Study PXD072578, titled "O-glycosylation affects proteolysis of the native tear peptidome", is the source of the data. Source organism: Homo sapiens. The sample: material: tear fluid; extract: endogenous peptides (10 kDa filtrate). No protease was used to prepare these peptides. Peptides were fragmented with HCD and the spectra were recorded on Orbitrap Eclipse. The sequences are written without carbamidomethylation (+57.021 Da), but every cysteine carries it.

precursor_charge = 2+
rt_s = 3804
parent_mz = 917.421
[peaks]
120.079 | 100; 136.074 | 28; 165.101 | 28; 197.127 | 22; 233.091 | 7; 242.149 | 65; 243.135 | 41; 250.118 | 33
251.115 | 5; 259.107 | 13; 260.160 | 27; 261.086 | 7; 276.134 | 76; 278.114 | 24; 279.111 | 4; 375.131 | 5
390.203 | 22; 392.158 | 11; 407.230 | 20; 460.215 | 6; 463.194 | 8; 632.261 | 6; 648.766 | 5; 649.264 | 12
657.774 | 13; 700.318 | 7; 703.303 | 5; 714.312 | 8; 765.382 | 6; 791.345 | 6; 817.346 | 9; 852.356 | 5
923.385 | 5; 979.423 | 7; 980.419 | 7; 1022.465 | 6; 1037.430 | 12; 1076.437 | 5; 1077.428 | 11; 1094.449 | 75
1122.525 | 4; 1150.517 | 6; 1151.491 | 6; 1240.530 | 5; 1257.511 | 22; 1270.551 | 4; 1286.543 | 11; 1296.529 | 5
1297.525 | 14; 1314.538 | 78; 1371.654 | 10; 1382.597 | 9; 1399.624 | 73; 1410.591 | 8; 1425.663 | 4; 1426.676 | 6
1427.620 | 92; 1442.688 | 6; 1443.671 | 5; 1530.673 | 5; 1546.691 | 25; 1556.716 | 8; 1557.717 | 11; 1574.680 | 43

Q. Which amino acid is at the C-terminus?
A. That is leucine or isoleucine (L/I).

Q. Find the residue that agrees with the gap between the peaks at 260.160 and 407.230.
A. Taking the difference yields 147.070, in agreement with phenylalanine (F), residue mass 147.068.

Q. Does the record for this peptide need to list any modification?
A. No reportable modification.

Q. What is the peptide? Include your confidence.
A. NYNAGDRSTDYGIFQI, probability 0.99

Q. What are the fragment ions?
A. 120.079 [immonium F]; 136.074 [immonium Y]; 242.149 [y2-H2O]; 243.135 [y2-NH3]; 250.118 [a2]; 260.160 [y2]; 261.086 [b2-NH3]; 276.134 [int(FQ)]; 278.114 [b2]; 375.131 [b3-NH3]; 390.203 [y3-NH3]; 392.158 [b3]; 407.230 [y3]; 460.215 [int(DRST)]; 463.194 [b4]; 648.766 [b12-H2O 2+]; 649.264 [b12-NH3 2+]; 657.774 [b12 2+]; 714.312 [b13 2+]; 791.345 [b7]; 979.423 [b9]; 980.419 [b9 M+1]; 1076.437 [b10-H2O]; 1077.428 [b10-NH3]; 1094.449 [b10]; 1257.511 [b11]; 1286.543 [a12]; 1296.529 [b12-H2O]; 1314.538 [b12]; 1371.654 [y12]; 1399.624 [a13]; 1410.591 [b13-NH3]; 1425.663 [y13-NH3]; 1426.676 [y13-NH3 M+1]; 1427.620 [b13]; 1442.688 [y13]; 1546.691 [a14]; 1574.680 [b14]

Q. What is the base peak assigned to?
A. You are looking at immonium F at m/z 120.079, which corresponds to the immonium ion of phenylalanine.

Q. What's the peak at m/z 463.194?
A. The identity of the m/z 463.194 peak is b4: the first 4 residues (NYNA), charge 1+.